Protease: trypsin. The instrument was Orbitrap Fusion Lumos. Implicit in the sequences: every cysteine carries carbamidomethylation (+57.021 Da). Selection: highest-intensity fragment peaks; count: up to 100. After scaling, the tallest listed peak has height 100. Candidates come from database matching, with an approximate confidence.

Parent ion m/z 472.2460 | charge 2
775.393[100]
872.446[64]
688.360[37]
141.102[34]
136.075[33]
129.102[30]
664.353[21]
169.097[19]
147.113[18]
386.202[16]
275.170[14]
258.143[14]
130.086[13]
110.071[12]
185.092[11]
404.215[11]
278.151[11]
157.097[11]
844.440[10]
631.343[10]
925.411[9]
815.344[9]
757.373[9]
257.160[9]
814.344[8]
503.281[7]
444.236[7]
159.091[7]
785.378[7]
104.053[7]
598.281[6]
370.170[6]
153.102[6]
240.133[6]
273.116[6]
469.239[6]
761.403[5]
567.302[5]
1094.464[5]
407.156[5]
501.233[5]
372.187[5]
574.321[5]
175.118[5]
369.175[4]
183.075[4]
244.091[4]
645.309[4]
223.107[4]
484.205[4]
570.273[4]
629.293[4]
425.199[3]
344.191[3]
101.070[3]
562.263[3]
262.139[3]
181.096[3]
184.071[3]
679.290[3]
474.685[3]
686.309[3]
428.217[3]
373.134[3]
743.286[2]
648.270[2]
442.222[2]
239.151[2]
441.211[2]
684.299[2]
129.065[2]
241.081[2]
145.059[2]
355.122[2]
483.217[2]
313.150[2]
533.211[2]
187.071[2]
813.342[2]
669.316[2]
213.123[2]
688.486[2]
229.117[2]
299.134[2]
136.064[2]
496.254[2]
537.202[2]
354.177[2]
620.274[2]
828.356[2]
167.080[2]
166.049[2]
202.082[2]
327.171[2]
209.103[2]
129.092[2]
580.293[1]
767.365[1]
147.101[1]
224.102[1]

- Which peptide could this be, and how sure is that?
  APSGGAVEQK
Reliability: 99%
Other candidates: n/a

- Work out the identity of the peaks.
  y_8 at 775.393, y_9 at 872.446, y_7 at 688.360, a_2 at 141.102, y_1-H2O at 129.102, b_2 at 169.097, y_1 at 147.113, y_3-H2O at 386.202, y_2 at 275.170, y_2-NH3 at 258.143, y_1-NH3 at 130.086, internal PS at 185.092, y_3 at 404.215, internal PS-CO at 157.097, y_6 at 631.343, y_2-H2O at 257.160, y_4 at 503.281, b_5 at 370.170, internal SGGA at 273.116, internal PSGGAV at 469.239, y_5 at 574.321, immonium Q at 101.070, internal SGG-H2O at 184.071, y_9-NH3++ at 428.217, b_6 at 441.211, internal GA at 129.065, internal SG at 145.059, b_4 at 313.150, b_8 at 669.316, internal VE at 229.117, internal PSGG at 299.134, internal PS-H2O at 167.080, internal SGG at 202.082

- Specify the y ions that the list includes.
  y1, y2, y3, y4, y5, y6, y7, y8 and y9.